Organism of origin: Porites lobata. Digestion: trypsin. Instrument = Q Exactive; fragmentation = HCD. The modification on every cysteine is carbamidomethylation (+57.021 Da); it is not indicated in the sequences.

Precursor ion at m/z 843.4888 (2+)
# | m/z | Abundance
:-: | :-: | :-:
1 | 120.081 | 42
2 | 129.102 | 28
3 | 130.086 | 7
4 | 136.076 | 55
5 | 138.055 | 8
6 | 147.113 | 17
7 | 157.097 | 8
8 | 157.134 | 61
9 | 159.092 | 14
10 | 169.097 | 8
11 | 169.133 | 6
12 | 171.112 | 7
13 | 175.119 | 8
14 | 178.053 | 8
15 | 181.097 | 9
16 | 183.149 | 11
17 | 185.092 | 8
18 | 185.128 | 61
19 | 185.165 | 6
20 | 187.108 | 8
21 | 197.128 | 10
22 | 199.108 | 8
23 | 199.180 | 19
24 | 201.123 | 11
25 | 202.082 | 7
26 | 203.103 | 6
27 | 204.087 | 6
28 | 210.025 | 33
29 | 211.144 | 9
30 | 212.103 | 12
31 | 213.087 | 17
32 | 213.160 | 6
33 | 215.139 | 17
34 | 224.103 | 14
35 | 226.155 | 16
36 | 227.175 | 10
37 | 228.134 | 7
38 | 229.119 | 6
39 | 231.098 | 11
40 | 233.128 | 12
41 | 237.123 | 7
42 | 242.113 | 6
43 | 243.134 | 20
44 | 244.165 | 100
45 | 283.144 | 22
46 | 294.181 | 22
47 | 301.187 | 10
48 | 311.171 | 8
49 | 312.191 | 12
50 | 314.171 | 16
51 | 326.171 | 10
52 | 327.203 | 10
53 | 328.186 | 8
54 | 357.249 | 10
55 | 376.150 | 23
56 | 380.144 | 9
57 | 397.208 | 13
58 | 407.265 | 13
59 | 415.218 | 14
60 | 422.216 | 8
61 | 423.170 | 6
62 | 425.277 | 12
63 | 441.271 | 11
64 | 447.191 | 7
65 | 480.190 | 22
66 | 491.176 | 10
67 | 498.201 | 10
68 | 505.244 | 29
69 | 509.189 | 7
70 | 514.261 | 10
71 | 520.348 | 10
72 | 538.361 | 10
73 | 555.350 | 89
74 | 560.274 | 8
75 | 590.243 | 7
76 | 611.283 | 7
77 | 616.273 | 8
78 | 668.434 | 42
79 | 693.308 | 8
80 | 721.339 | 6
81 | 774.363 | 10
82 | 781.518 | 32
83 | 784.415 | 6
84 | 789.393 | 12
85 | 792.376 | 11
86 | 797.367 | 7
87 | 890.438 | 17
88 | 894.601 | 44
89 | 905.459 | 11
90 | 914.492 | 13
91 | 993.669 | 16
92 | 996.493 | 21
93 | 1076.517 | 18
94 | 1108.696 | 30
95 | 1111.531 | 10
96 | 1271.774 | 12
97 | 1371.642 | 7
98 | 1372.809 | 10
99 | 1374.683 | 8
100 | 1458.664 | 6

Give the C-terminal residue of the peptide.
That is lysine (K).

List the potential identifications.
  ALETYDVLILPTIPK	almost certain, 99%

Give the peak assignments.
147.113 [y1]; 244.165 [y2]; 357.249 [y3]; 555.350 [y5]; 668.434 [y6]; 781.518 [y7]; 894.601 [y8]; 993.669 [y9]; 1108.696 [y10]; 1372.809 [y12]; 185.128 [b2]; 314.171 [b3]; 415.218 [b4]; 693.308 [b6]; 792.376 [b7]; 905.459 [b8]; 129.102 [y1-H2O]; 130.086 [y1-NH3]; 226.155 [y2-H2O]; 441.271 [y4-NH3]; 397.208 [b4-H2O]; 560.274 [b5-H2O]; 774.363 [b7-H2O]; 157.134 [a2]; 171.112 [int. PT-CO]; 181.097 [int. PT-H2O]; 183.149 [int. LP-CO]; 185.165 [int. VL-CO]; 197.128 [int. TI-H2O]; 199.108 [int. PT]; 199.180 [int. LI-CO]; 203.103 [int. ET-CO]; 211.144 [int. LP]; 213.087 [int. ET-H2O]; 213.160 [int. VL]; 215.139 [int. TI]; 227.175 [int. LI]; 231.098 [int. ET]; 243.134 [int. LE]; 294.181 [int. LPT-H2O]; 312.191 [int. LPT]; 328.186 [int. DVL]; 380.144 [int. TYD]; 425.277 [int. ILPT]; 509.189 [int. ETYD]; 136.076 [imm Y]

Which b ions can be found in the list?
b2, b3, b4, b6, b7 and b8.

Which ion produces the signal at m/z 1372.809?
For m/z 1372.809, the assignment is y12: the last 12 residues (TYDVLILPTIPK), charge 1+.

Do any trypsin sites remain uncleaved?
Missed cleavages: none.